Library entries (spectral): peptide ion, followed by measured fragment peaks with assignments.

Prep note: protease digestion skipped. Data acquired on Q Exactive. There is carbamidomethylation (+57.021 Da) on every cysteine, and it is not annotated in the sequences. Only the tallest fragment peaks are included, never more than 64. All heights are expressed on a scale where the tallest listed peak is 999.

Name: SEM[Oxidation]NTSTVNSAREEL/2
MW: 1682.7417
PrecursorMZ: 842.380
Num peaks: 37
156.5056 30
168.0658 63
171.0765 50
186.0765 38
189.0875 44 a2
195.3759 29
198.0874 43 int(NT-18)
204.0873 69
216.0980 33 int(NT)
227.7246 31
262.0854 277 int(M[Oxidation]N)
282.1085 37
300.1191 51 b3-64
328.0965 38
346.1071 61 b3-18
363.1337 161 int(M[Oxidation]NT)
478.1613 142 b4
524.6055 49
546.2895 170 y4
579.2081 72 b5
616.7980 47
617.3249 131 y5
704.3570 327 y6
732.2525 50
800.3967 69 y7-18
801.3748 137 y7-17
818.4008 831 y7
897.9688 126
917.4686 577 y8
998.4886 164
1018.5147 484 y9
1105.5479 999 y10
1188.5825 60 y11-18
1206.5973 497 y11
1303.6140 81 y12-17
1320.6393 535 y12
1362.6914 57
Probability correct: 0.99

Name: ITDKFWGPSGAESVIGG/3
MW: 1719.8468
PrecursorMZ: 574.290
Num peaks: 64
141.1023 149
159.0918 549 imm. W
170.0601 366
171.1130 381
173.0924 143
173.1287 308
185.0923 135
187.1444 611 a2
189.1236 240
199.0717 268
201.0872 136
201.1235 999
215.1390 522 b2
226.1185 316
229.1175 128
242.1134 147 int(GPS)
244.1294 346
246.1448 748 y3
265.1188 132
270.1089 274
345.1766 154 int(TDK)
423.7635 122
442.1931 343 int(PSGAE)
458.2602 344 b4
459.2811 916
476.3076 377
499.2143 368
509.2710 132
511.2159 307
522.3021 146
536.2644 110 b10-18(2+)
565.8178 432
567.2959 224
568.2357 269
577.3339 514 a5
580.7894 114 b11(2+)
586.2450 130
587.3188 304 b5-18
599.3198 121
605.2852 109
605.3307 628 b5
622.3545 352
645.3083 120 b12(2+)
657.3094 235
658.8563 324
673.3184 145
679.8199 346 b13-18(2+)
685.3036 129
689.3279 322
735.3481 258
737.8235 146
746.3313 405
791.4099 742 b6
846.5206 145
848.4305 496 b7
1032.5182 255 b9
1047.4873 123
1089.5332 390 b10
1144.5071 152
1160.5745 125 b11
1245.5530 284
1290.6271 115
1358.6375 283 b13-18
1376.6464 141 b13
Probability correct: 0.99

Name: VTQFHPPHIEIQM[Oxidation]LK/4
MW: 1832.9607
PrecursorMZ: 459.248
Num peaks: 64
147.1132 160 y1
159.0920 54
166.0613 123
173.1288 183 a2
195.0767 249
201.1236 121 b2
207.1239 56
212.1032 71
212.1392 56
215.1393 62
223.1555 59
230.1136 458
235.1189 389
243.1344 114
251.1497 108
257.1402 184
260.1970 122 y2
268.1088 164
285.1347 412
304.1773 110
325.1877 65
332.1722 121 int(HPP)
337.2570 207
343.2345 133 y3-64
353.1823 68
367.2682 122
377.1831 61 int(TQF)
395.1834 116
407.2330 147 y3
409.2080 106
423.2064 127
445.2560 66 int(PPHI)
476.2841 111
482.2850 284 y8-64(2+)
485.2349 52
486.2456 122
499.7580 59
514.2411 251 int(TQFH)
514.2842 207 y8(2+)
518.2650 53 y4-17
530.8121 215 y9-64(2+)
535.2922 142 y4
544.2711 56
562.8138 202 y9(2+)
574.2975 213 int(PPHIE)
579.3386 610 y10-64(2+)
584.3771 137 y5-64
611.2897 52
611.3375 999 y10(2+)
648.3760 288 y5
687.3820 123 int(PPHIEI)
713.4200 281 y6-64
719.8809 56
777.4207 349 y6
815.4409 115
826.5025 214 y7-64
845.4052 128
890.5037 192 y7
962.4769 52
963.5641 129 y8-64
1027.5627 66 y8
1124.6172 108 y9
1157.6664 171 y10-64
1221.6643 201 y10
Probability correct: 0.99

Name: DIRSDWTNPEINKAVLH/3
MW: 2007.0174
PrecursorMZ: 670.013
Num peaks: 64
147.0765 42
156.0770 999 y1
159.0768 126
159.0919 225 imm. W
169.0972 68
169.1335 74
197.1287 45
199.1081 251 int(PE-28)
201.1237 132 a2
203.1028 41
226.1184 41
227.1027 395 int(PE)
228.1339 43 int(IN)
243.1453 68 int(NK)
269.1608 288 y2
272.1606 103
340.1867 86 int(PEI)
341.1453 40 int(NPE)
368.2292 94 y3
373.1858 136
413.2509 40 int(NKAV)
439.2664 119 y4
454.2284 68 int(NPEI)
460.2232 107
472.2525 76 b4
510.7959 314 y9(2+)
526.3356 202
567.3611 86 y5
567.8173 40 y10(2+)
582.3237 93 int(PEINK)
587.2788 415 b5
639.4194 78
653.3607 93 int(PEINKA)
681.4045 226 y6
727.3379 199
741.3684 43
745.3471 115
752.4288 110
756.4233 77
759.3801 92
773.3578 365 b6
794.4893 276 y7
812.4039 86 y14(2+)
820.9027 41 b14(2+)
821.4040 101
830.3813 116
846.4156 77 a7
853.5258 104
856.3923 237 b7-18
865.5135 228
873.4238 178
874.4072 395 b7
881.5191 140
891.4294 98
923.5282 75 y8
944.4214 40
960.4518 161 a8
970.4398 75 b8-18
988.4487 916 b8
1020.5853 199 y9
1068.5105 40
1214.5466 243 b10
1289.7504 78
1441.6725 39 b12
Probability correct: 0.99

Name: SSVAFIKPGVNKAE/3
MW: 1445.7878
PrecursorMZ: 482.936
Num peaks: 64
143.1181 93 int(VA-28)
147.0766 223 a2
155.0816 81 int(PG)
159.1131 122
171.1131 106 int(VA)
175.0717 183 b2
175.1192 74
191.1181 235 int(AF-28)
209.0924 51
219.0976 56 y2
219.1129 219 int(AF)
226.1187 108
228.1338 45
233.1648 163 int(FI-28)
242.1862 116 int(IK)
243.1456 117 int(NK)
254.1502 60 int(PGV)
256.1293 392 b3-18
261.1600 42 int(FI)
274.1402 84 b3
318.1815 110 int(VAF)
325.1873 45
332.1969 68 int(AFI)
340.1622 46
345.1772 42 b4
347.1922 75 y3
357.6933 88 y7(2+)
368.1931 133 int(PGVN)
386.1792 102
421.7405 173 y8(2+)
424.2562 53
439.2314 42
448.2649 68
461.2348 59 y4
476.2832 118
478.2872 61 y9(2+)
479.2585 79
489.2255 76
496.2881 314 int(PGVNK)
504.8043 62
513.8090 77
516.2402 41
517.2166 86
532.2876 45
547.3154 66
549.3148 210
551.8174 107 y10(2+)
567.3234 168 int(PGVNKA)
575.8261 185
587.3351 217 y11(2+)
613.3412 83
617.3270 65 y6
624.3836 103
631.3416 44
640.3477 54
695.4204 63
696.3691 90 y7-18
714.3790 999 y7
737.4675 71
796.3561 77
825.4464 48 y8-17
842.4735 247 y8
909.4413 50
955.5621 106 y9
Probability correct: 0.99